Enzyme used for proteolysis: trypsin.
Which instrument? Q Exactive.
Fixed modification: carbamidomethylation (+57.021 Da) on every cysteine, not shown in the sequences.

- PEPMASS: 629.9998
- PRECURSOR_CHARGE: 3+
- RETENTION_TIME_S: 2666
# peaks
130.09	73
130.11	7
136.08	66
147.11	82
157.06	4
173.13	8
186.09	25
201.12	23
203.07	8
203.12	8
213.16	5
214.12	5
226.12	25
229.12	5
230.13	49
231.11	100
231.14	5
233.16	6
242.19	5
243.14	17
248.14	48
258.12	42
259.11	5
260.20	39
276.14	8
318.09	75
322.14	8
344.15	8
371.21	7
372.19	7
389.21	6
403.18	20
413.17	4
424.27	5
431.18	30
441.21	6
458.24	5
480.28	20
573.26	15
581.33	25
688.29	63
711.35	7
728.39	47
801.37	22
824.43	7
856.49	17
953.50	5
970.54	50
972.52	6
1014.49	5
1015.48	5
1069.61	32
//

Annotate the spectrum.
y1 +K 147.11, y2 +L 260.20, y4 +GY 480.28, y5 +T 581.33, y6 +F 728.39, y7 +K 856.49, y8 +N 970.54, y9 +V 1069.61, b2 +QF 276.14, b3 +L 389.21, y1-NH3 130.09, y2-H2O 242.19, y8-NH3 953.50, b2-H2O 258.12, b2-NH3 259.11, b3-H2O 371.21, b3-NH3 372.19, b4-H2O 458.24, b5-H2O 573.26, b6-H2O 688.29, b7-H2O 801.37, b9-H2O 1014.49, b9-NH3 1015.48, a2 248.14, int. LS-CO 173.13, int. LS 201.12, int. SD 203.07, int. IV 213.16, int. VN 214.12, int. DI 229.12, int. NK 243.14, int. SDD 318.09, int. TGY 322.14, int. LSDD 431.18, imm(Y) 136.08

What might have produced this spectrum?
QFLSDDIVNKFTGYLK, probability 0.99

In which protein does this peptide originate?
Venom protein (A0A646QCB8), residues 144 to 159.

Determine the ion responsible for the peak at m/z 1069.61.
The ion y9 accounts for m/z 1069.61: the last 9 residues (VNKFTGYLK), charge 1+.

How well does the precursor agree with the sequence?
The theoretical value, m/z 629.9999, yields a relative error of -0.1 ppm.